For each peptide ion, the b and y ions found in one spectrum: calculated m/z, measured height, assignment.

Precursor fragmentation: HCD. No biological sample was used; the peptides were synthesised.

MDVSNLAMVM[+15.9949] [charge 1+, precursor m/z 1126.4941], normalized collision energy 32
166.053 100 y1
247.075 36 b2
265.122 93 y2
346.143 46 b3
396.162 41 y3
547.218 27 b5
660.302 78 b6
731.339 90 b7
862.380 23 b8

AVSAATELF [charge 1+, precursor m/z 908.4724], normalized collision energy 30
166.086 27 y1
171.113 51 b2
258.145 65 b3
279.170 67 y2
329.182 90 b4
400.219 100 b5
408.213 16 y3
501.267 69 b6
630.309 57 b7
743.393 24 b8

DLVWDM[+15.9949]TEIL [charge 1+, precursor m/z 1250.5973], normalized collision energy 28
132.102 1 y1
229.118 33 b2
245.186 5 y2
328.187 79 b3
374.229 2 y3
475.276 4 y4
514.266 35 b4
622.312 11 y5
629.293 31 b5
737.339 8 y6
776.328 57 b6
877.376 51 b7
923.418 28 y7
1006.419 100 b8
1022.486 5 y8
1119.503 58 b9